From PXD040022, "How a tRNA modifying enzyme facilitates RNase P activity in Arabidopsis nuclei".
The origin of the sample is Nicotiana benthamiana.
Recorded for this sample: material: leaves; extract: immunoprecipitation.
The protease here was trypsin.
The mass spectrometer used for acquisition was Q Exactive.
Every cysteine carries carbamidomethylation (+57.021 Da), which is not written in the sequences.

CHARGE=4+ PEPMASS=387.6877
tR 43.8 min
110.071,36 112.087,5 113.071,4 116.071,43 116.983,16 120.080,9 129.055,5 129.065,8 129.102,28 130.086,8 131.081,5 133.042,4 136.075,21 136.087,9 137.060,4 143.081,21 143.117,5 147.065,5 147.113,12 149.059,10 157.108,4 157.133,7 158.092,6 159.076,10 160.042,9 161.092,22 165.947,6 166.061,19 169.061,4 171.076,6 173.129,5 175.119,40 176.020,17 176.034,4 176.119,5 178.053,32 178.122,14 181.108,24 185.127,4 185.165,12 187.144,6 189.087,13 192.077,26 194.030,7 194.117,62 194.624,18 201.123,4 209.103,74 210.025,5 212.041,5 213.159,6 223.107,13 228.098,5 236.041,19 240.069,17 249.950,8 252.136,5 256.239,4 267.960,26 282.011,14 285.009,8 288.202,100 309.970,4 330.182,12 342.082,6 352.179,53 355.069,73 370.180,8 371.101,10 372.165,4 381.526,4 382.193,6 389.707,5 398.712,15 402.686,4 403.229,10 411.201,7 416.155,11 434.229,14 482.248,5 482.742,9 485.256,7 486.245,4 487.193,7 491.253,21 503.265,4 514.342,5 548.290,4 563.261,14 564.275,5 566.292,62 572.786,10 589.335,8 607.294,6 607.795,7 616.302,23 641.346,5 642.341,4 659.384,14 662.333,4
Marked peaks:
| m/z | ion |
|---|---|
| 175.119 | y1 |
| 110.071 | imm. H |
| 616.302 | y11(2+) |
| 161.092 | a2 |
| 136.075 | imm. Y |
| 491.253 | y9(2+) |
| 194.624 | y3(2+) |
| 398.712 | y7(2+) |
| 434.229 | y8(2+) |
| 189.087 | b2 |
| 330.182 | y6(2+) |
| 572.786 | y10(2+) |
| 482.742 | y9-17(2+) |
| 130.086 | y3(3+) |
| 411.201 | y11(3+) |
| 485.256 | y4-18 |
| 607.795 | y11-17(2+) |
| 171.076 | b2-18 |
| 382.193 | y10(3+) |
| 158.092 | y1-17 |
| 607.294 | y11-18(2+) |
| 112.087 | imm. R-17 |
| 564.275 | y10-17(2+) |
| 228.098 | b3-18 |
| 252.136 | y4(2+) |
| 486.245 | y4-17 |
| 642.341 | y6-17 |
| 157.108 | y1-18 |
| 503.265 | y4 |
Possible peptides:
  STGASYNAHGVN[Deamidated]GRR | 98%
Calculated mass: 1546.7237 Da | Precursor mass error: -1.3 ppm | Share of listed intensity explained: 24% | Cleavages seen: 10 of 14 | Source protein: Protein EXORDIUM-like 2 (LOC104213159, A0A1U7V7E4) | Residues the ladder does not order: S1-T2, G3-A4, G10-V11, G13-R14